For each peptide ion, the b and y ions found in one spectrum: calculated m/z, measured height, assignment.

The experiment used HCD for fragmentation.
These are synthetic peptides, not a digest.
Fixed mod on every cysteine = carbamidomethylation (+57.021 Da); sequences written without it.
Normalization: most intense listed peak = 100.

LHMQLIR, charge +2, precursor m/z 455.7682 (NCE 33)
- 660.386   100 <y5>
- 399.226   66 <y6^2>
- 251.150   45 <b2>
- 529.346   27 <y4>
- 175.119   12 <y1>
- 797.445   6 <y6>
- 401.287   6 <y3>
- 382.191   5 <b3>
- 510.249   3 <b4>
- 288.203   2 <y2>
- 623.333   1 <b5>

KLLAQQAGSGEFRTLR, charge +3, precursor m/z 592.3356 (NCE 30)
- 767.410   100 <y14^2>
- 710.868   61 <y13^2>
- 823.952   49 <y15^2>
- 675.350   29 <y12^2>
- 611.320   21 <y11^2>
- 547.291   14 <y10^2>
- 346.714   11 <y5^2>
- 175.119   9 <y1>
- 242.186   8 <b2>
- 511.773   8 <y9^2>
- 355.270   7 <b3>
- 426.307   5 <b4>
- 554.366   2 <b5>
- 389.251   2 <y3>
- 692.420   1 <y5>
- 682.425   1 <b6>
- 288.203   1 <y2>
- 1083.579   1 <b11>
- 800.944   1 <b15^2>
- 439.746   1 <y7^2>
- 483.262   1 <y8^2>
- 1022.538   1 <y9>
- 744.402   1 <b14^2>
- 753.462   1 <b7>
- 810.483   1 <b8>
- 1093.575   1 <y10>
- 273.180   1 <y4^2>

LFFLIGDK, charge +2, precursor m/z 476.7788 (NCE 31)
- 261.160   100 <b2>
- 262.140   88 <y2>
- 147.113   57 <y1>
- 806.445   13 <b7>
- 408.228   8 <b3>
- 521.312   8 <b4>
- 691.418   5 <b6>

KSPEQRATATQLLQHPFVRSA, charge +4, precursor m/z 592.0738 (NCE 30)
- 717.387   100 <y19^3>
- 676.378   84 <y6>
- 746.398   84 <y20^3>
- 338.692   24 <y6^2>
- 813.437   20 <y7>
- 656.354   17 <b12^2>
- 642.022   17 <y17^3>
- 216.134   16 <b2>
- 712.896   15 <b13^2>
- 776.926   13 <b14^2>
- 599.812   11 <b11^2>
- 407.222   10 <y7^2>
- 941.495   9 <y8>
- 563.973   9 <b15^3>
- 570.288   8 <b5>
- 845.455   7 <b15^2>
- 485.259   7 <b9^2>
- 547.302   6 <y15^3>
- 579.325   6 <y5>
- 471.251   5 <y8^2>
- 527.793   5 <y9^2>
- 734.407   5 <y13^2>
- 177.087   4 <y2>
- 442.230   4 <b4>
- 1054.579   4 <y9>
- 698.888   4 <y12^2>

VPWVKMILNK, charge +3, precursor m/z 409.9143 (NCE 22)
- 564.834   100 <y9^2>
- 516.307   23 <y8^2>
- 197.128   5 <b2>
- 374.240   5 <y3>
- 845.528   4 <y7>
- 487.324   3 <y4>
- 746.459   3 <y6>
- 383.208   3 <b3>
- 618.364   3 <y5>
- 261.156   2 <y2>
- 147.113   2 <y1>
- 309.686   2 <y5^2>
- 423.267   2 <y7^2>
- 371.209   1 <b6^2>
- 373.733   1 <y6^2>
- 482.276   1 <b4>
- 610.371   1 <b5>
- 1031.607   1 <y8>
- 427.751   1 <b7^2>

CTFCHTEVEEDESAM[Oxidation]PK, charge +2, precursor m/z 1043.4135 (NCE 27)
- 1035.402   100 <b8>
- 244.166   55 <y2>
- 1842.661   20 <b15>
- 1380.583   20 <y12>
- 1408.514   17 <b11>
- 807.291   16 <b6>
- 936.334   15 <b7>
- 759.325   15 <y13^2>
- 1164.445   14 <b9>
- 1279.536   14 <y11>
- 409.154   12 <b3>
- 147.113   7 <y1>

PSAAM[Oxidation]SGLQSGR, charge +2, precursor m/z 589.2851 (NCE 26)
- 704.369   100 <y7>
- 851.404   76 <y8>
- 993.478   70 <y10>
- 185.092   65 <b2>
- 922.441   59 <y9>
- 617.337   57 <y6>
- 327.166   55 <b4>
- 1080.510   54 <y11>
- 256.129   47 <b3>
- 540.759   43 <y11^2>
- 474.202   33 <b5>
- 497.243   32 <y10^2>
- 319.172   28 <y3>
- 175.119   20 <y1>

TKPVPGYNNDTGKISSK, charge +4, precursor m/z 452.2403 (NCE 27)
- 460.897   100 <y13^3>
- 642.315   78 <y12^2>
- 532.273   78 <y10^2>
- 690.841   66 <y13^2>
- 613.804   27 <y11^2>
- 426.271   26 <b4>
- 580.345   24 <b6>
- 147.113   23 <y1>
- 475.251   18 <y9^2>
- 321.177   18 <y3>
- 360.716   16 <y7^2>
- 720.425   13 <y7>
- 230.150   12 <b2>
- 434.261   12 <y4>
- 619.377   12 <y6>
- 835.452   10 <y8>
- 409.539   9 <y11^3>
- 234.145   8 <y2>
- 949.495   6 <y9>
- 327.203   5 <b3>
- 553.949   5 <b16^3>
- 262.166   5 <b5^2>
- 526.270   4 <y15^3>
- 1063.538   3 <y10>
- 372.208   3 <b7^2>
- 418.230   3 <y8^2>
- 568.969   3 <y16^3>
- 743.409   3 <b7>
- 290.676   2 <b6^2>

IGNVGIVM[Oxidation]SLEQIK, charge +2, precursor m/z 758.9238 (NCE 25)
- 1133.623   100 <y10>
- 963.518   73 <y8>
- 285.156   43 <b3>
- 864.450   35 <y7>
- 384.224   31 <b4>
- 717.414   20 <y6>
- 1076.602   18 <y9>
- 441.246   15 <b5>
- 554.330   14 <b6>
- 147.113   13 <y1>
- 517.298   13 <y4>
- 1232.692   10 <y11>
- 616.850   8 <y11^2>
- 260.197   8 <y2>
- 388.255   8 <y3>
- 653.398   7 <b7>
- 673.871   7 <y12^2>
- 800.433   6 <b8>
- 1370.735   6 <b13>
- 702.382   6 <y13^2>
- 1257.651   5 <b12>
- 630.382   4 <y5>
- 1129.592   4 <b11>
- 1000.550   3 <b10>
- 171.113   3 <b2>
- 1403.756   2 <y13>
- 887.466   1 <b9>
- 482.263   1 <y8^2>

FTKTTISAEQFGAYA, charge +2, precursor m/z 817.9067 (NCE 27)
- 253.118   100 <y2>
- 1382.695   42 <b13>
- 692.398   33 <b6>
- 1107.568   29 <b10>
- 691.851   17 <b13^2>
- 554.288   16 <b10^2>
- 528.245   16 <y5>
- 656.333   16 <b12^2>
- 850.467   14 <b8>
- 1254.636   13 <b11>
- 979.509   11 <b9>
- 324.155   10 <y3>
- 1311.658   10 <b12>
- 779.430   9 <b7>
- 773.383   9 <b14^2>
- 943.416   8 <y9>
- 381.177   8 <y4>
- 627.822   7 <b11^2>
- 377.218   7 <b3>

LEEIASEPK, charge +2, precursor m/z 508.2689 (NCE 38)
- 244.166   100 <y2>
- 243.134   57 <b2>
- 147.113   39 <y1>
- 773.404   34 <y7>
- 531.277   32 <y5>
- 460.240   21 <y4>
- 644.361   21 <y6>
- 372.177   17 <b3>
- 902.447   15 <y8>
- 373.208   4 <y3>

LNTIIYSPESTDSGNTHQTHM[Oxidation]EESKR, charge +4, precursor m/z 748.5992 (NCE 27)
- 729.650   100 <y19^3>
- 1093.972   42 <y19^2>
- 758.661   42 <y20^3>
- 329.182   35 <b3>
- 228.134   29 <b2>
- 980.924   23 <y17^2>
- 1137.488   20 <y20^2>
- 442.266   18 <b4>
- 829.371   15 <y14^2>
- 850.710   15 <y22^3>
- 937.408   13 <y16^2>
- 1219.020   13 <y21^2>
- 813.016   12 <y21^3>
- 1045.446   10 <y18^2>
- 886.884   10 <y15^2>
- 785.855   9 <y13^2>
- 555.350   6 <b5>
- 175.119   5 <y1>
- 1275.562   5 <y22^2>
- 888.405   4 <y23^3>
- 697.299   4 <y18^3>
- 390.246   4 <y3>
- 654.285   3 <y17^3>
- 649.799   3 <y10^2>
- 1033.473   3 <y8>
- 553.250   2 <y14^3>
- 700.323   2 <y11^2>
- 1161.532   2 <y9>
- 625.275   2 <y16^3>
- 591.592   2 <y15^3>
- 795.367   2 <y6>
- 718.413   2 <b6>
- 757.344   1 <y12^2>
- 524.239   1 <y13^3>